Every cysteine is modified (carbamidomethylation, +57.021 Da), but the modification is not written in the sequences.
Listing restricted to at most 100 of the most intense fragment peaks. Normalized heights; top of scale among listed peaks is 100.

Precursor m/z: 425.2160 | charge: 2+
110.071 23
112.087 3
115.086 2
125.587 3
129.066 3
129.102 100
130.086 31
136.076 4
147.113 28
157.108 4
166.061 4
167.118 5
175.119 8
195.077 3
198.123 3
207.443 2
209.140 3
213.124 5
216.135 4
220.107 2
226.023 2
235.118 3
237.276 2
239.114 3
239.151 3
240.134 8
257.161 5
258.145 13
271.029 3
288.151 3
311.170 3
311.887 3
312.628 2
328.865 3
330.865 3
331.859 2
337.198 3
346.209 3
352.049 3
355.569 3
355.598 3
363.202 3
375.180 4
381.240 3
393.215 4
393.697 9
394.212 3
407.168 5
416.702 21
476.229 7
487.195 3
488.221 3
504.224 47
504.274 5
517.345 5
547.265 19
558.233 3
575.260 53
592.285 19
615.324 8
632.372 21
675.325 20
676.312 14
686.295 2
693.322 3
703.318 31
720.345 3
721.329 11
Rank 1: RMSEAQK (confidence 99%)
Modifications: none; Precursor mass error: +0.0 ppm; Bond coverage: 6 of 6; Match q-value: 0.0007
Labelled peaks:
112.087: imm(R-NH3)
129.102: y1-H2O
130.086: y1-NH3
147.113: y1
257.161: y2-H2O
258.145: y2-NH3
288.151: b2
346.209: y3
375.180: b3
416.702: precursor-NH3²⁺
476.229: a4
487.195: b4-NH3
504.224: b4
547.265: a5
558.233: b5-NH3
575.260: b5
675.325: a6
686.295: b6-NH3
693.322: y6
703.318: b6

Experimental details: Peptides were generated by digestion with trypsin. Mass spectrometer Orbitrap Exploris 480, fragmentation HCD.